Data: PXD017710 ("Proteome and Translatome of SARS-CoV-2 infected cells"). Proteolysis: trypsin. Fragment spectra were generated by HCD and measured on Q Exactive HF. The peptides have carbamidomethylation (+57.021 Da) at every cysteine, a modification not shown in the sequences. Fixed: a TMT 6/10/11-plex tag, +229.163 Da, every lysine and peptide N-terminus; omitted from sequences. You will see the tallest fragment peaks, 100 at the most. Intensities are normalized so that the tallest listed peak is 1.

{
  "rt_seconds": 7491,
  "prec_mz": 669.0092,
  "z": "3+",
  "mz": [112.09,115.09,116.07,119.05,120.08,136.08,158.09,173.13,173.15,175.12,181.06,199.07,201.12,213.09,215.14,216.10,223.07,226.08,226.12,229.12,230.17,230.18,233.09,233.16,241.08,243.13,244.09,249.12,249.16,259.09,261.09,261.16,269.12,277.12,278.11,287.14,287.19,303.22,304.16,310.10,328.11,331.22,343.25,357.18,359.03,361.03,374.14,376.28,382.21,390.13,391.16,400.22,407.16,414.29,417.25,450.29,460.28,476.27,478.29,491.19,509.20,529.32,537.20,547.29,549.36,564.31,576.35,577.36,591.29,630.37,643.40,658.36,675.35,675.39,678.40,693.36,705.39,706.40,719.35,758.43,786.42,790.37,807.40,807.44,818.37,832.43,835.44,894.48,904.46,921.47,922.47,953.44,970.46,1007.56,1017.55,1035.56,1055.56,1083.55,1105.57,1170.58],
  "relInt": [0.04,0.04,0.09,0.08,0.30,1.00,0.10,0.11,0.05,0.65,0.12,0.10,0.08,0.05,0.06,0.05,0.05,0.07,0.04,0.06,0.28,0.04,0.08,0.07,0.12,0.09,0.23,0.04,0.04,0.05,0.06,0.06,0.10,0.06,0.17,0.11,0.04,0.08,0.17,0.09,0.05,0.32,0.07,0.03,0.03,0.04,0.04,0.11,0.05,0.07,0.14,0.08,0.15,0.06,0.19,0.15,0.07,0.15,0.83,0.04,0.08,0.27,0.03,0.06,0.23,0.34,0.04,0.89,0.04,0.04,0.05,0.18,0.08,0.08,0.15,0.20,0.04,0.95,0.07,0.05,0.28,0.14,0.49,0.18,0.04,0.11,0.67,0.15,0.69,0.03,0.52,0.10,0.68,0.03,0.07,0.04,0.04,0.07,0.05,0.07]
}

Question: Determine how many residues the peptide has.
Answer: It contains 14 residues.

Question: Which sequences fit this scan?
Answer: TFVEESIYNEFLER [high]

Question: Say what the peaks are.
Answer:
112.09 → Imm-R-NH3
120.08 → Imm-F
136.08 → Imm-Y
158.09 → y1-NH3
173.13 → int(SI-CO)
175.12 → y1
201.12 → int(SI)
215.14 → int(LE-CO)
216.10 → int(NE-CO)
226.08 → int(NE-H2O)
229.12 → int(VE)
230.17 → whole tag
233.16 → int(FL-CO)
241.08 → int(EE-H2O)
243.13 → int(LE)
244.09 → int(NE)
249.12 → int(EF-CO)
259.09 → int(EE)
261.16 → int(FL)
277.12 → int(EF)
278.11 → int(YN)
287.14 → y2-NH3
303.22 → a1
304.16 → y2
331.22 → b1
391.16 → int(NEF)
400.22 → y3-NH3
407.16 → int(YNE)
417.25 → y3
450.29 → a2
460.28 → b2-H2O
478.29 → b2
547.29 → y4-NH3
549.36 → a3
564.31 → y4
577.36 → b3
675.35 → y5-H2O
678.40 → a4
693.36 → y5
706.40 → b4
790.37 → y6-NH3
807.40 → y6
807.44 → a5
835.44 → b5
894.48 → a6
904.46 → b6-H2O
922.47 → b6
953.44 → y7-NH3
970.46 → y7
1007.56 → a7
1017.55 → b7-H2O
1035.56 → b7
1083.55 → y8
1170.58 → y9

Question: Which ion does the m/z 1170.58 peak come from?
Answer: mz=1170.58; ion=y9; description=the last 9 residues (SIYNEFLER), charge 1+

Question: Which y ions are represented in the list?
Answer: y1, y2, y3, y4, y5, y6, y7, y8 and y9.

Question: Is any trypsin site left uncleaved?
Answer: No missed sites.